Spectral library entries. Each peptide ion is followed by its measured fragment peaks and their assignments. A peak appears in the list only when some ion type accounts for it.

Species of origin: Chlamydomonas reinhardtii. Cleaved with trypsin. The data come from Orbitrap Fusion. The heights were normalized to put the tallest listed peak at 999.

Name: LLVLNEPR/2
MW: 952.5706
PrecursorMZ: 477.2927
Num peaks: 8
199.181 687 a2
227.175 475 b2
255.145 227 y2-NH3
272.171 366 y2
515.257 456 y4
628.340 626 y5
727.409 999 y6
840.493 141 y7
Confidence: secure

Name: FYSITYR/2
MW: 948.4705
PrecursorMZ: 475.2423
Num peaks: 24
86.097 157 imm(L/I)
120.081 999 imm(F)
136.075 704 imm(Y)
158.092 34 y1-NH3
173.128 40 int SI-CO
175.119 101 y1
201.122 16 int SI
237.123 44 int TY-CO
265.117 12 int TY
283.143 493 a2
302.169 11 int SIT
311.139 61 b2
311.171 12 y5-H2O 2+
321.155 49 y2-NH3
338.181 45 y2
380.160 30 b3-H2O
422.206 58 y3-NH3
439.230 119 y3
552.312 92 y4
621.333 36 y5-H2O
622.322 17 y5-NH3
639.344 885 y5
784.392 30 y6-H2O
802.407 154 y6
Confidence: secure

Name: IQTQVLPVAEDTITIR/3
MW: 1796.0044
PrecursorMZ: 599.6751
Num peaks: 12
242.150 384 b2
329.182 275 int TQV
389.250 373 y3
502.334 342 y4
557.809 492 y10 2+
570.325 738 b5
603.382 311 y5
665.398 235 b6-H2O
683.409 647 b6
718.409 661 y6
918.488 999 y8
1114.610 641 y10
Confidence: secure

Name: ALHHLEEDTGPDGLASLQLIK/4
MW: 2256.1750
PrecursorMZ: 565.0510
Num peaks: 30
129.102 129 y1-H2O
147.113 299 y1
213.087 246 int PD
260.197 160 y2
270.108 600 int GPD
327.130 139 int GPDG
373.280 185 y3
473.224 251 b8 2+
484.313 126 y4-NH3
501.339 154 y4
523.748 160 b9 2+
543.253 351 b10-H2O 2+
552.259 652 b10 2+
572.330 164 b5
614.423 223 y5
649.295 169 b12-H2O 2+
658.299 155 b12 2+
658.801 238 b12 2+ isotope
677.803 178 b13-H2O 2+
686.810 791 b13 2+
687.311 875 b13 2+ isotope
701.370 129 b6
701.456 825 y6
743.348 192 b14 2+
772.492 999 y7
830.415 190 b7
945.442 155 b8
999.497 113 b19 2+
1103.510 162 b10
1372.610 117 b13
Confidence: secure